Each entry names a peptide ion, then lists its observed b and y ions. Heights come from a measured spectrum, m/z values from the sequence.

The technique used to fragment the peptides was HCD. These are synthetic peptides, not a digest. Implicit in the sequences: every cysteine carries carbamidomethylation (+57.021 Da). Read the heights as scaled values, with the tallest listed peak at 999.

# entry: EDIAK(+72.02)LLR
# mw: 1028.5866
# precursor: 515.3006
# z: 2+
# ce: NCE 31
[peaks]
[175.119, 414] y1
[245.077, 326] b2
[288.203, 314] y2
[301.205, 50] y4^2+
[336.724, 109] y5^2+
[358.161, 77] b3
[393.266, 55] y6^2+
[401.287, 603] y3
[429.198, 24] b4
[450.779, 2] y7^2+
[601.403, 617] y4
[629.314, 11] b5
[672.440, 999] y5
[742.398, 9] b6
[785.524, 238] y6
[900.551, 80] y7
//

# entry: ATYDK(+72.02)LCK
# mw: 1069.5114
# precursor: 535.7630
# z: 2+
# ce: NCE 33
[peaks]
[147.113, 699] y1
[173.092, 999] b2
[307.143, 12] y2
[451.182, 53] b4
[620.344, 11] y4
[651.298, 43] b5
[764.383, 19] b6
//

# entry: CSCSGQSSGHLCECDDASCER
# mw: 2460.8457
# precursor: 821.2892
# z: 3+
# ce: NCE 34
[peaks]
[175.119, 434] y1
[248.070, 456] b2
[304.162, 84] y2
[369.148, 137] y6^2+
[408.101, 318] b3
[464.192, 106] y3
[551.224, 217] y4
[622.261, 700] y5
[737.288, 423] y6
[776.285, 323] y12^2+
[804.795, 123] y13^2+
[848.311, 132] y14^2+
[852.315, 270] y7
[891.827, 299] y15^2+
[984.367, 551] y17^2+
[1012.346, 391] y8
[1027.883, 607] y18^2+
[1107.899, 219] y19^2+
[1141.388, 333] y9
[1301.419, 999] y10
[1414.503, 607] y11
//

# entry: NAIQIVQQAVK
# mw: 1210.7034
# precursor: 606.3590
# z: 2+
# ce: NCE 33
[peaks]
[147.113, 328] y1
[186.087, 999] b2
[246.181, 101] y2
[299.171, 938] b3
[317.218, 210] y3
[427.230, 335] b4
[445.277, 189] y4
[540.314, 183] b5
[573.336, 279] y5
[639.382, 34] b6
[672.404, 627] y6
[785.488, 792] y7
[913.547, 750] y8
[1026.631, 244] y9
//

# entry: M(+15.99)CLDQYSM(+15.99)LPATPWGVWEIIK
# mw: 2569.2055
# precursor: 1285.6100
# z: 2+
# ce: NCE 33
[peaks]
[147.113, 392] y1
[260.197, 340] y2
[373.281, 234] y3
[502.324, 234] y4
[688.403, 656] y5
[844.493, 354] y7
[1127.625, 969] y9
[1228.672, 273] y10
[1396.762, 999] y12
//